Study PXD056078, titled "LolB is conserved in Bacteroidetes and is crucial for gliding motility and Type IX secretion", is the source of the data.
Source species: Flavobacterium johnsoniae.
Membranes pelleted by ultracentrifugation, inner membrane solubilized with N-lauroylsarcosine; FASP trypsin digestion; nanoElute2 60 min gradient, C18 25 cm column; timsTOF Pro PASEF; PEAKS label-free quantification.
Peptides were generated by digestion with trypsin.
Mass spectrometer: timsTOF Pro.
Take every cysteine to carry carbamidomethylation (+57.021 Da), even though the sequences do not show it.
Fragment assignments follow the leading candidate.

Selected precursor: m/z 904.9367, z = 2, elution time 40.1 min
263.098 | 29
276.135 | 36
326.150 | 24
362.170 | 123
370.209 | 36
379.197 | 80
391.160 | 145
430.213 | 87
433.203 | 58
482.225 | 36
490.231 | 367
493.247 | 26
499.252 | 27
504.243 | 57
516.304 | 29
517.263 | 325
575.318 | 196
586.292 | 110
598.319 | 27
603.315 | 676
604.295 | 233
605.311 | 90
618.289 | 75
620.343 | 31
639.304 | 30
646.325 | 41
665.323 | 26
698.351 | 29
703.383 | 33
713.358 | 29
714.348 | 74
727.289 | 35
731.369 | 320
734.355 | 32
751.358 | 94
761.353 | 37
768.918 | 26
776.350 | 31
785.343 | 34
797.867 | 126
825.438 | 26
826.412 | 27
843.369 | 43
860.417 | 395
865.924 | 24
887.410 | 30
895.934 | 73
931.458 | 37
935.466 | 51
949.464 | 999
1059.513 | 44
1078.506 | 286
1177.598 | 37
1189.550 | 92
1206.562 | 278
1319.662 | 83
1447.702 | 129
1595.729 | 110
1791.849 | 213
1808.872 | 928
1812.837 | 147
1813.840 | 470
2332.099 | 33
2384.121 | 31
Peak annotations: y5 = 517.26, y6 +S = 604.30, y7 +F = 751.36, y9 +PT = 949.46, y10 +E = 1078.51, y11 +Q = 1206.56, y13 +QI = 1447.70, b3 +VDF = 362.17, b4 +Q = 490.23, b5 +I = 603.32, b6 +Q = 731.37, b7 +E = 860.42, y5-H2O = 499.25, y9-H2O = 931.46, b5-NH3 = 586.29, b6-H2O = 713.36, b6-NH3 = 714.35, a5 = 575.32, a6 = 703.38, precursor-H2O++ = 895.93, precursor = 1808.87, internal-FQ = 276.14, internal-QIQ = 370.21, internal-DFQ = 391.16, internal-DFQI = 504.24
Best match: VDFQIQEPTFSPDGTK
Confidence: confident, 99%
Mods: none
Error: -2.2 ppm
Explained intensity: 71%
Backbone bonds with an ion: 8 of 15
Specificity: one end was not made by the enzyme
Residues the ladder does not order: V1-F3, P8-T9, P12-K16